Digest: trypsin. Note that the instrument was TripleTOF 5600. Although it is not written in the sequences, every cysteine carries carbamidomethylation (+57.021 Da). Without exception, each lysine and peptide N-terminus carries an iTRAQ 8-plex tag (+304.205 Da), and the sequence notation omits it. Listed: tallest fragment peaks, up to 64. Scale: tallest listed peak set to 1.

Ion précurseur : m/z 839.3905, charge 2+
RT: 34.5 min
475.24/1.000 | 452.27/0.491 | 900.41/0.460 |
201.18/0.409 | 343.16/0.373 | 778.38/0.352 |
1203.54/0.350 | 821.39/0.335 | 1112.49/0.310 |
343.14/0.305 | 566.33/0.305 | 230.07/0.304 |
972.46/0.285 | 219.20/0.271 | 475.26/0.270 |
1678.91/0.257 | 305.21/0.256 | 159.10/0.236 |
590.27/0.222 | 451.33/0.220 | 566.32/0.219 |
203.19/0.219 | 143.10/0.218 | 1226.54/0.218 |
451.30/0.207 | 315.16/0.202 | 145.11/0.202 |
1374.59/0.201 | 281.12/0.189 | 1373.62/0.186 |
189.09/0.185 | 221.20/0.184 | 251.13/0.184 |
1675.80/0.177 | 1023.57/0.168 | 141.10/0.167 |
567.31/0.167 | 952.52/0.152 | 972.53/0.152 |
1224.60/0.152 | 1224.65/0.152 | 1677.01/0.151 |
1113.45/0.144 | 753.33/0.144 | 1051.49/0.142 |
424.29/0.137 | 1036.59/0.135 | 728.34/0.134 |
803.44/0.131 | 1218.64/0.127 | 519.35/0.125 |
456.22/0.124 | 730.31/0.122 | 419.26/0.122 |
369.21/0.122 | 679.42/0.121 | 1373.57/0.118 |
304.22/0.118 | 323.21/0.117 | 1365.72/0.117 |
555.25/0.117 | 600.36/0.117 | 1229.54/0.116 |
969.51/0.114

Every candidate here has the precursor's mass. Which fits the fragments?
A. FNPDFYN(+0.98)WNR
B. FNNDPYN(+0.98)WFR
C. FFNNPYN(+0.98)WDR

(A)
Matches among the b and y ions: 9 for A, 4 for B and 2 for C.

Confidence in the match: 99%
Fragment ions: 475.24 is y3 | 452.27 is b1 | 900.41 is y6 | 1203.54 is b7 | 1112.49 is y8 | 305.21 is cleaved tag | 590.27 is y4 | 566.32 is b2 | 1226.54 is y9 | 753.33 is y5 | 424.29 is a1